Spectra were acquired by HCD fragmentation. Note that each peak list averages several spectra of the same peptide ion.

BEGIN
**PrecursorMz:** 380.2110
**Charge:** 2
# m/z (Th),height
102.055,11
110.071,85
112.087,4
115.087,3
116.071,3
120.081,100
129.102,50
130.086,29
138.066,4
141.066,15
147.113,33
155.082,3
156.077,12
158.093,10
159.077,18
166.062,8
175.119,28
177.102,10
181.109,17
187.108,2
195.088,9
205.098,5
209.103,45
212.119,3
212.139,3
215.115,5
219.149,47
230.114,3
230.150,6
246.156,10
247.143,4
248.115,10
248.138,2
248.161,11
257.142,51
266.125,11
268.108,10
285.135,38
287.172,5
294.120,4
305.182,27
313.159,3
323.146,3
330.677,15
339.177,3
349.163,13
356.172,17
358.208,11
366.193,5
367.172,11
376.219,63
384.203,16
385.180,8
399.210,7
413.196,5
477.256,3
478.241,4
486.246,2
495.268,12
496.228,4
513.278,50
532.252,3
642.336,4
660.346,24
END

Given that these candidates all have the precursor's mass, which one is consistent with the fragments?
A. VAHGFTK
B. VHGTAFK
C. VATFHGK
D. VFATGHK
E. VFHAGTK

E, that is, VFHAGTK. Matched b and y ion counts: 4 for A, 3 for B, 3 for C, 6 for D and 10 for E.

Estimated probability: 99%
Annotated peaks:
110.071	imm H
120.081	imm F
129.102	y1-18
130.086	y1-17
141.066	int GT-18
147.113	y1
159.077	int GT
181.109	int HA-28
209.103	int HA
219.149	a2
230.114	int AGT
230.150	y2-18
247.143	b2
248.138	y5-18^2+
248.161	y2
257.142	y5^2+
266.125	int HAG
285.135	int FH
287.172	y3-18
305.182	y3
330.677	y6^2+
356.172	int FHA
358.208	y4-18
366.193	b3-18
367.172	int HAGT
376.219	y4
384.203	b3
413.196	int FHAG
495.268	y5-18
513.278	y5
642.336	y6-18
660.346	y6